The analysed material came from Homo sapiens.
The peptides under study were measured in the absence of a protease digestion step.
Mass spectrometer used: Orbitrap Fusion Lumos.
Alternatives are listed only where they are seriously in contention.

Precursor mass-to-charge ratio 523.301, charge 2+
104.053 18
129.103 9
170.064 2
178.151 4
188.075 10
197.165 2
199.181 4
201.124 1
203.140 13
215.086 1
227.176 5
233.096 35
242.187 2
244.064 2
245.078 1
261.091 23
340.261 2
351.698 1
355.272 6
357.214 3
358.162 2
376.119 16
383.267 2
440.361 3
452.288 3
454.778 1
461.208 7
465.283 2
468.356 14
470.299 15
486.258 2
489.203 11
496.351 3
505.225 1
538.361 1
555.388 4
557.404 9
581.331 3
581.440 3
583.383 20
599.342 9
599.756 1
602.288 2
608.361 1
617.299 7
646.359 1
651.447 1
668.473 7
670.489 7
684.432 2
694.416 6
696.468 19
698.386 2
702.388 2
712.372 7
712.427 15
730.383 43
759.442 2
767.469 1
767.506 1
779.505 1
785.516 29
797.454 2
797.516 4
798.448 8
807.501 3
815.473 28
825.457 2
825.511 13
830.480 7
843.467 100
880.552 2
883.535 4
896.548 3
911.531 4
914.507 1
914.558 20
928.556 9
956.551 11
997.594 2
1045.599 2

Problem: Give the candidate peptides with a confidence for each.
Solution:
- MEDIKILIA | near certain, 99%

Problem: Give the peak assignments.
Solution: 843.467 is b7, 730.383 is b6, 233.096 is a2, 785.516 is y7, 815.473 is a7, 261.091 is b2, 914.558 is y8, 104.053 is immonium M, 376.119 is b3, 470.299 is internal DIKI, 468.356 is internal IKIL, 203.140 is y2, 489.203 is b4, 956.551 is b8, 928.556 is a8, 557.404 is y5, 617.299 is b5, 461.208 is a4, 670.489 is y6, 712.372 is b6-H2O, 355.272 is internal IKI, 227.176 is internal IL, 199.181 is internal IL-CO, 896.548 is y8-H2O, 357.214 is internal DIK, 702.388 is a6, 1045.599 is parent, 358.162 is internal EDI, 825.457 is b7-H2O, 486.258 is internal EDIK, 242.187 is internal IK, 340.261 is internal ILI, 767.506 is y7-H2O, 245.078 is internal ED

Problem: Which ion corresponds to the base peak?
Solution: The peak at m/z 843.467 belongs to b7, i.e. the first 7 residues (MEDIKIL), charge 1+.

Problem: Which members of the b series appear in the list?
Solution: b2, b3, b4, b5, b6, b7 and b8.